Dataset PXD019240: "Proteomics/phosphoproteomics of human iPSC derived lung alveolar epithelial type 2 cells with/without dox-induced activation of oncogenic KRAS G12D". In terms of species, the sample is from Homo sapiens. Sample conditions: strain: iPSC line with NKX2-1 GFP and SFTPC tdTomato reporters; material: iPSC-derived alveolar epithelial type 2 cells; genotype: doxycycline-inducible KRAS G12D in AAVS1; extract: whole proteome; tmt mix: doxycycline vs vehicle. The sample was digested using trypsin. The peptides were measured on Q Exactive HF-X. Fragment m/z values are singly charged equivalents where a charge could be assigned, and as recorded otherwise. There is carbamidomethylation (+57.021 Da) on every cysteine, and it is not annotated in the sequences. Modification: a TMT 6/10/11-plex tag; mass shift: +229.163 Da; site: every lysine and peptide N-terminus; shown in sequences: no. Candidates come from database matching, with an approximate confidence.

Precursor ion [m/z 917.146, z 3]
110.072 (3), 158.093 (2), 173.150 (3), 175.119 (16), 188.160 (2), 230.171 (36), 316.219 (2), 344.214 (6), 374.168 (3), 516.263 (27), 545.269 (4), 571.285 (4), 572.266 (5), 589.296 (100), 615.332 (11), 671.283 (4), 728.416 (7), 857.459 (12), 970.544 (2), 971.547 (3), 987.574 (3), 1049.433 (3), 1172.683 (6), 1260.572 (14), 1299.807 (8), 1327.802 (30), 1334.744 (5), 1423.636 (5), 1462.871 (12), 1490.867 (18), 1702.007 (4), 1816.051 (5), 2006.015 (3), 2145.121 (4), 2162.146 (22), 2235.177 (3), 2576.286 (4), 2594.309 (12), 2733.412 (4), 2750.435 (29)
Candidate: NGDVIELKYPLNCADPTSER (prob. 99%)
Cleavages seen: 11 of 19
Source protein: Tyrosine-protein phosphatase non-receptor type 11 (PTPN11, Q06124)
Protein's organism: Homo sapiens
Neutral mass: 2748.416 Da
What each peak is:
158.093 → y1-NH3
175.119 → y1
230.171 → intact tag
316.219 → a1
344.214 → b1
374.168 → y3-NH3
516.263 → b3
571.285 → y5-H2O
572.266 → y5-NH3
589.296 → y5
615.332 → b4
671.283 → internal PLNCAD
728.416 → b5
857.459 → b6
970.544 → b7
1049.433 → y9
1299.807 → a8
1327.802 → b8
1462.871 → a9
1490.867 → b9